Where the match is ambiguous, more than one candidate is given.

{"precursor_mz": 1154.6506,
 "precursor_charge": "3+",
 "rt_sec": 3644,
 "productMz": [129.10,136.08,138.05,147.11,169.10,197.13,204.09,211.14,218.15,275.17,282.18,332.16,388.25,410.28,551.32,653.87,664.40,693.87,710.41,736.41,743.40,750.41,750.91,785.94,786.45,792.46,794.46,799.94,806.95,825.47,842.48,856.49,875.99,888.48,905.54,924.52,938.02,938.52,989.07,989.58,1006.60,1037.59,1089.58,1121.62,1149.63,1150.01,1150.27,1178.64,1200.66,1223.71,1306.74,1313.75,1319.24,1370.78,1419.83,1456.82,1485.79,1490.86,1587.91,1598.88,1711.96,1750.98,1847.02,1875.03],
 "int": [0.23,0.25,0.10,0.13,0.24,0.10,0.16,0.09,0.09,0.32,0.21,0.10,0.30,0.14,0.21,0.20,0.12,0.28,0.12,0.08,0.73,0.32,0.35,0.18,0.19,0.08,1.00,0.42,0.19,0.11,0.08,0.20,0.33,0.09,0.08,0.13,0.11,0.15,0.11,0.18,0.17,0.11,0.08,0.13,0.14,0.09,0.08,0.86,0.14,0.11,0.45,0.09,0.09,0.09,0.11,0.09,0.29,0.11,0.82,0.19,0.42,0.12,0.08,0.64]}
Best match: VPISLSIDRLEFDLLYPAIKGDTIQLYLGAK
Confidence in the match: 99%
Modified residues: none | Formula: C162H261N37O46 | Calculated monoisotopic mass: 3460.9221 Da | Cleavages seen: 22 of 30 | Protein: BPI fold-containing family B member 1 (BPIFB1, Q8TDL5) | Taxon: Homo sapiens
What each peak is:
y1 +K	147.11
y2 +A	218.15
y3 +G	275.17
y4 +L	388.25
y5 +Y	551.32
y6 +L	664.40
y7 +Q	792.46
y8 +I	905.54
y9 +T	1006.60
y10 +D	1121.62
y11 +G	1178.64
y12 +K	1306.74
y12^2	653.87
y13 +I	1419.83
y13^2	710.41
y14 +A	1490.86
y15 +P	1587.91
y15^2	794.46
y16 +Y	1750.98
y16^2	875.99
y18^2 +LL	989.07
y23^2	1319.24
b2 +VP	197.13
b8	825.47
b11 +RLE	1223.71
b12 +F	1370.78
b13 +D	1485.79
b13^2	743.40
b14 +L	1598.88
b14^2	799.94
b15 +L	1711.96
b15^2	856.49
b16 +Y	1875.03
b16^2	938.02
y1-18	129.10
y9-17	989.58
y15-17^2	785.94
y17-17	1847.02
y19-18^2	1037.59
internal PA	169.10
internal PI	211.14
internal PAI	282.18
internal YPA	332.16
internal PAIK	410.28
Y immonium	136.08
y15-17^2 M+1	786.45
b16^2 M+1	938.52

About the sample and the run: The sample was obtained from Homo sapiens. Protease: trypsin. Fragmentation was carried out by HCD.